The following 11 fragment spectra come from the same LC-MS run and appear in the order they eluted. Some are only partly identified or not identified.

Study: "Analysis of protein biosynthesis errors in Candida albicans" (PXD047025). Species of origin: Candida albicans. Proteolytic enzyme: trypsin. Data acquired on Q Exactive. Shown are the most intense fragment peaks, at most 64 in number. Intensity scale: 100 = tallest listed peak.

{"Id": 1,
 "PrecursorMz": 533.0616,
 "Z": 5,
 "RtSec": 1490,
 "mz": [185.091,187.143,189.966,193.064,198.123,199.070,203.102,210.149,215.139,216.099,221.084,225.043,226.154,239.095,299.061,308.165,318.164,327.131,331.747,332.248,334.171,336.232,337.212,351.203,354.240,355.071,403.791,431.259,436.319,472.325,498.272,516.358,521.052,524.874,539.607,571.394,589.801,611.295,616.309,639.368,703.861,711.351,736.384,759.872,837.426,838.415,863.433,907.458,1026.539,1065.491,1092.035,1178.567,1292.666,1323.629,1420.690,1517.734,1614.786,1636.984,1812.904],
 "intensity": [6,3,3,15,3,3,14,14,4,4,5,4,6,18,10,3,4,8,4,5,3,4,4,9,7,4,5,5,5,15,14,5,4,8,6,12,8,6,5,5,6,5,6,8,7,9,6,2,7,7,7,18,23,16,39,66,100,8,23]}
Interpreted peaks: 185.091 b(2)-H2O | 203.102 b(2) | 216.099 int(NT) | 226.154 int(KP) | 318.164 y(5)²⁺ | 334.171 y(3)-NH3 | 351.203 y(3) | 498.272 y(4) | 736.384 y(6) | 837.426 y(7) | 1323.629 y(11) | 1420.690 y(12) | 1517.734 y(13) | 1614.786 y(14) | 1812.904 y(16)
Proposed peptide: TTENTSSKPTPPPKNDETTHFGFK
Confidence: 90%
Monoisotopic mass: 2660.2718 Da; Bonds covered: 11 of 23; Cleavage: one end was not made by the enzyme

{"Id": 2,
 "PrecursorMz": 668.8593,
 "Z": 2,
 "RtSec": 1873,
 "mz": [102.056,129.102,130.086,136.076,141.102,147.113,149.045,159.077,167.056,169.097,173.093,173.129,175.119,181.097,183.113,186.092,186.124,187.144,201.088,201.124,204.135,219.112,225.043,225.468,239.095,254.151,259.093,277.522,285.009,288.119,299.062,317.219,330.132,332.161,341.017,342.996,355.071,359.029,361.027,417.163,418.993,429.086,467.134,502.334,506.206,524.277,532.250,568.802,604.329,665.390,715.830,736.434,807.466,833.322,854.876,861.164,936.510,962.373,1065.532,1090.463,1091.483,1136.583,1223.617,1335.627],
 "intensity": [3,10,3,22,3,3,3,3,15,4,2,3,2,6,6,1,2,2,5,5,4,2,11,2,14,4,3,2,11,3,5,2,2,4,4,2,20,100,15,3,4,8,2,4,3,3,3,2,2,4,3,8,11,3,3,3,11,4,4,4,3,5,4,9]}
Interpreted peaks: 102.056 immonium E | 129.102 y(1)-H2O | 130.086 y(1)-NH3 | 136.076 immonium Y | 147.113 y(1) | 173.129 a(2) | 183.113 b(2)-H2O | 186.124 y(2)-H2O | 201.124 b(2) | 204.135 y(2) | 254.151 b(3)-H2O | 288.119 int(SAE) | 317.219 y(3) | 417.163 int(SAEE) | 502.334 y(4) | 524.277 y(9)-H2O²⁺ | 568.802 y(10)²⁺ | 665.390 y(5) | 736.434 y(6) | 807.466 y(7) | 936.510 y(8) | 1136.583 y(10) | 1223.617 y(11)
Proposed peptide: ISAEEAAYK[Carbamidomethyl]LGK
Confidence: 90%
Monoisotopic mass: 1335.7034 Da; Bonds covered: 10 of 11

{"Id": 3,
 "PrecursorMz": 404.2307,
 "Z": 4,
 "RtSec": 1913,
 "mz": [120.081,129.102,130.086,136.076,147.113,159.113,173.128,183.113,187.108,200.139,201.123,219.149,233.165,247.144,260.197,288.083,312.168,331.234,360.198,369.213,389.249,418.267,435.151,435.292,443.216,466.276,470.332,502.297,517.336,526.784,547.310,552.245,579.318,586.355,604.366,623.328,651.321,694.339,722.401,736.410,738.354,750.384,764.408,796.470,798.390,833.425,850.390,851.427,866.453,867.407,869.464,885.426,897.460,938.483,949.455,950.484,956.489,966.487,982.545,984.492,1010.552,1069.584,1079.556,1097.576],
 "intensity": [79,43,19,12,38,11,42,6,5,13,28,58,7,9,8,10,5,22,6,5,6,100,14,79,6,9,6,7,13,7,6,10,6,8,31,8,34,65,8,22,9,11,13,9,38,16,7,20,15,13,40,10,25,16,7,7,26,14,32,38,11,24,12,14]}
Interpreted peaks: 120.081 immonium F | 129.102 y(1)-H2O | 130.086 y(1)-NH3 | 147.113 y(1) | 200.139 y(2)-H2O | 201.123 y(2)-NH3 | 219.149 a(2) | 247.144 b(2) | 331.234 y(3) | 418.267 y(4) | 466.276 y(9)²⁺ | 517.336 y(5) | 586.355 y(6)-H2O | 604.366 y(6) | 798.390 b(7) | 869.464 a(8) | 897.460 b(8) | 982.545 a(9) | 1010.552 b(9) | 1069.584 a(10) | 1079.556 b(10)-H2O | 1097.576 b(10)
Proposed peptide: FVGH[Carbamidomethyl]KGDVLSVSIAK
Confidence: 35%
Alternative assignments: [Carbamidomethyl]-FVGHKGDVLSVSIAK, probability 15%; FVGHK[Carbamidomethyl]GDVLSVSIAK, probability 10%; FVGHKGD[Carbamidomethyl]VLSVSIAK, probability 10%

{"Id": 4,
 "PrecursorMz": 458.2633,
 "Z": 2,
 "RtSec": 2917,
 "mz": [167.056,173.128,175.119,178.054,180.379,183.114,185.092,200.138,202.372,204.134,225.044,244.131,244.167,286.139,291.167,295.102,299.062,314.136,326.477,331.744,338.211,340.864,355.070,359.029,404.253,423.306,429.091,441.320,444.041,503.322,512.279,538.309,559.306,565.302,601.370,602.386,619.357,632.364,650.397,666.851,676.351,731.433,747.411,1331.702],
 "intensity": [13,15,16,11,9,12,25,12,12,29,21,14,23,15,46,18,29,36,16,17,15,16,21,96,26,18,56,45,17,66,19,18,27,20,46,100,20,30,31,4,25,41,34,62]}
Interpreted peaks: 185.092 b(2) | 204.134 y(2) | 286.139 a(3) | 291.167 y(3) | 314.136 b(3) | 404.253 y(4) | 503.322 y(5) | 512.279 b(5) | 602.386 y(6) | 731.433 y(7)
Proposed peptide: [Formyl]-GVEVVISGK
Confidence: 85%
Monoisotopic mass: 914.5073 Da; Bonds covered: 6 of 8

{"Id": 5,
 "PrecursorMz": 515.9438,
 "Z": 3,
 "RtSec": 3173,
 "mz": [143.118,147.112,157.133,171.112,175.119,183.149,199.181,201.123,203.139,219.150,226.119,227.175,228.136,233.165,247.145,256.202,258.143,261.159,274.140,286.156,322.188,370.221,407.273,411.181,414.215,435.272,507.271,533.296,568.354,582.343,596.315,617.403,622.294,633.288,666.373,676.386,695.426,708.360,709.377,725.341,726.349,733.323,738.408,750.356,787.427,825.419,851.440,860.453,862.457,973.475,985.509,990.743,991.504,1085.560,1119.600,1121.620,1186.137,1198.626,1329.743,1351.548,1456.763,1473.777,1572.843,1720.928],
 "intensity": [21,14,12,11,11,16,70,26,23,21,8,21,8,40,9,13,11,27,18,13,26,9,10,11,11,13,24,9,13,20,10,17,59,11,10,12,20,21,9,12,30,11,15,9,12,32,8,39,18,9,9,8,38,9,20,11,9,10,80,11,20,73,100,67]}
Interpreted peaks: 157.133 a(2) | 175.119 y(1) | 322.188 b(3) | 435.272 b(4) | 507.271 y(4) | 582.343 b(5) | 622.294 y(5) | 695.426 b(6) | 733.323 y(6)-NH3 | 750.356 y(6) | 1456.763 y(12)-H2O
Proposed peptide: AIHIFLTQN[Deamidated]GQFR
Confidence: 99%
Monoisotopic mass: 1544.8100 Da; Bonds covered: 8 of 12

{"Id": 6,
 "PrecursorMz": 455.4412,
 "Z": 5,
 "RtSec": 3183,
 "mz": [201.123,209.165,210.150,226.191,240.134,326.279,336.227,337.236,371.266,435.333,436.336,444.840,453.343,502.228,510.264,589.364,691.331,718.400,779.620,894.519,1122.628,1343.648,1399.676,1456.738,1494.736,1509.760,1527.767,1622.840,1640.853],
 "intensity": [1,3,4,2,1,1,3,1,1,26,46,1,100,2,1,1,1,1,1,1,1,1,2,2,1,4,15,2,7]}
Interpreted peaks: 502.228 b(5)-H2O | 589.364 y(5) | 718.400 y(6) | 1343.648 y(12) | 1456.738 y(13) | 1509.760 y(14)-H2O | 1527.767 y(14) | 1622.840 y(15)-H2O | 1640.853 y(15)
Proposed peptide: FDLGSLLALH[Carbamidomethyl]GEGSTEEKGKK
Confidence: 25%
Alternative assignments: FDLGSLLALHGE[Carbamidomethyl]GSTEEKGKK, probability 10%

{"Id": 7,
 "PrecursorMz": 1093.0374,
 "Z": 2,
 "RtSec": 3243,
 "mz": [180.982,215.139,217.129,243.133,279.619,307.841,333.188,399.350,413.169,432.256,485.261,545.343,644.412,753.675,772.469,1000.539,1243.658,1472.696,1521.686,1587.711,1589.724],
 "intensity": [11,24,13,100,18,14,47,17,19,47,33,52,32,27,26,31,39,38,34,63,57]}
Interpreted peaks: no assignments
Proposed peptide: not identified

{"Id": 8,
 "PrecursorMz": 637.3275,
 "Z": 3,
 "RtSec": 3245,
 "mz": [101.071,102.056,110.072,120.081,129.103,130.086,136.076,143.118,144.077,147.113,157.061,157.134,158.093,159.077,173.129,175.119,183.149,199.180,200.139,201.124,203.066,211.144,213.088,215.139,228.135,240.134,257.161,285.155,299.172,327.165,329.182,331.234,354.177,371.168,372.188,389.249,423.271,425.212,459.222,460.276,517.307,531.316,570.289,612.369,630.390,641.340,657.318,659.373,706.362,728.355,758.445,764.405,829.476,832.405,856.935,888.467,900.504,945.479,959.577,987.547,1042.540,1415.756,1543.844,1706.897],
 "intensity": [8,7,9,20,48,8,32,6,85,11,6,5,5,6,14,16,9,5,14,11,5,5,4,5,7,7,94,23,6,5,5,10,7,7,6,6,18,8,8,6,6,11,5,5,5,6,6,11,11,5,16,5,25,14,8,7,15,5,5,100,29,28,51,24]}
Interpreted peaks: 101.071 immonium Q | 102.056 immonium E | 136.076 immonium Y | 158.093 y(1)-NH3 | 175.119 y(1) | 203.066 b(2) | 389.249 y(3) | 517.307 y(4) | 630.390 y(5) | 888.467 y(7) | 1415.756 y(11) | 1543.844 y(12) | 1706.897 y(13)
Proposed peptide: SDYKERLEEELQTIR isolated at M+1
Confidence: 99%
Monoisotopic mass: 1907.9589 Da; Bonds covered: 8 of 14

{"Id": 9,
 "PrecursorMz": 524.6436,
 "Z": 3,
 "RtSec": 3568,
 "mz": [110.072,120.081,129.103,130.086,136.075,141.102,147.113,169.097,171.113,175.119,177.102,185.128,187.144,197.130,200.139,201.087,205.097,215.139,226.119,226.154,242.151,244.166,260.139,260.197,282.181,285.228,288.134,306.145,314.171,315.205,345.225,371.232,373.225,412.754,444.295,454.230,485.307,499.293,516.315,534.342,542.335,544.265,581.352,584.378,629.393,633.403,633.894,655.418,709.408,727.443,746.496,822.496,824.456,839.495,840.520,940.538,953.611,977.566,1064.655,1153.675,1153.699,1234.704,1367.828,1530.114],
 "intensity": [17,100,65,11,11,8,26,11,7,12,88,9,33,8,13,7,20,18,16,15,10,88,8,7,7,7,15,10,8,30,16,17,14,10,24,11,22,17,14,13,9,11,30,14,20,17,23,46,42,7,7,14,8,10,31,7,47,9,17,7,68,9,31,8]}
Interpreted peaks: 120.081 immonium F | 129.103 y(1)-H2O | 130.086 y(1)-NH3 | 141.102 int(AP-CO) | 147.113 y(1) | 169.097 int(AP) | 171.113 int(AV) | 177.102 a(2) | 185.128 int(LA) | 187.144 int(TL-CO) | 197.130 int(TL-H2O) | 201.087 int(AE) | 205.097 b(2) | 215.139 int(TL) | 226.154 y(2)-H2O | 242.151 int(GIA) | 244.166 y(2) | 282.181 int(IAP) | 288.134 b(3)-H2O | 306.145 b(3) | 314.171 int(LAE) | 315.205 y(3) | 485.307 y(5) | 584.378 y(6) | 633.894 y(12)²⁺ | 655.418 y(7) | 953.611 y(9) | 1064.655 y(10)-H2O | 1153.699 y(11) | 1367.828 y(13)
Proposed peptide: GFTLAELK[Carbamidomethyl]AVGIAPK
Confidence: 70%

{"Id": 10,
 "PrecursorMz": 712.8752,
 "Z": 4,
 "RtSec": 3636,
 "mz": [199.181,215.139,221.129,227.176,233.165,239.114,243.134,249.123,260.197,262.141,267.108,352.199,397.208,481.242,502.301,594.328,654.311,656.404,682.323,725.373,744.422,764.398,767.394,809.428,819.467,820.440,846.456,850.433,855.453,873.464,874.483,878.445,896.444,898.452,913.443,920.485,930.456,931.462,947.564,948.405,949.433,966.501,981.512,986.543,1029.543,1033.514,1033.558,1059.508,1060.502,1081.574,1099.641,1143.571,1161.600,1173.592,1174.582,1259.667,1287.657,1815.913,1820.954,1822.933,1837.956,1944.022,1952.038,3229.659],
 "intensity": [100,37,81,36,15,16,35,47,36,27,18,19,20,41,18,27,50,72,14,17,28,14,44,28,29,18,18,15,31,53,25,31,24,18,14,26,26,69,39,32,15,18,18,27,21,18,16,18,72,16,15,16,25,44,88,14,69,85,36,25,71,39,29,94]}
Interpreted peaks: 215.139 b(2) | 260.197 y(2) | 352.199 b(3) | 481.242 b(4) | 502.301 y(4) | 594.328 b(5) | 744.422 y(6) | 764.398 b(7)-H2O | 846.456 y(14)-H2O²⁺ | 855.453 y(14)²⁺ | 873.464 y(7) | 878.445 y(22)³⁺ | 896.444 b(8) | 931.462 b(16)²⁺ | 986.543 y(8) | 1033.558 y(17)²⁺ | 1099.641 y(9) | 1173.592 b(20)²⁺ | 1820.954 y(15)-H2O | 1952.038 y(16)
Proposed peptide: LTHEITSNIEEDHTKLIEEINQIK isolated at M+1
Confidence: 99%
Monoisotopic mass: 2846.4662 Da; Bonds covered: 13 of 23

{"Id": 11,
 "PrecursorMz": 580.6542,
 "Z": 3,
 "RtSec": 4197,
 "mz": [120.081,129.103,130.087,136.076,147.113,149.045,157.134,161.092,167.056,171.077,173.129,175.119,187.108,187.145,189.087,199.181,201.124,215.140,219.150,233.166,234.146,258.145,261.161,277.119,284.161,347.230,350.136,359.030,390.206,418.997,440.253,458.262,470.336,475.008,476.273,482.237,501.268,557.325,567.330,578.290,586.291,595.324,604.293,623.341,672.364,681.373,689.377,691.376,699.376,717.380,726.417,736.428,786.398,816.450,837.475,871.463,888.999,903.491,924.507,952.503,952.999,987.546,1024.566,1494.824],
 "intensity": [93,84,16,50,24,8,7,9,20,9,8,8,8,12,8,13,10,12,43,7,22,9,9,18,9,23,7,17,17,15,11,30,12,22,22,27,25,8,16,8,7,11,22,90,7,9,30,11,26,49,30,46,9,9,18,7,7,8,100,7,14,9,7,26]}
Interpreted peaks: 120.081 immonium F | 129.103 y(1)-H2O | 130.087 y(1)-NH3 | 147.113 y(1) | 161.092 int(ST-CO) | 171.077 int(ST-H2O) | 173.129 int(LS-CO) | 187.108 int(VS) | 187.145 int(TL-CO) | 189.087 int(ST) | 201.124 int(LS) | 215.140 int(TL) | 233.166 int(LF-CO) | 234.146 y(2) | 261.161 int(LF) | 277.119 int(FE) | 347.230 y(3) | 390.206 int(LFE) | 458.262 y(4)-H2O | 476.273 y(4) | 586.291 b(5)-H2O | 604.293 b(5) | 623.341 y(5) | 699.376 b(6)-H2O | 717.380 b(6) | 736.428 y(6) | 816.450 b(7) | 837.475 y(7) | 924.507 y(8)
Proposed peptide: [Carbamidomethyl]-TTKDTLVSTLFELSK
Confidence: 30%
Alternative assignments: TTKD[Carbamidomethyl]TLVSTLFELSK, probability 25%; TTK[Carbamidomethyl]DTLVSTLFELSK, probability 15%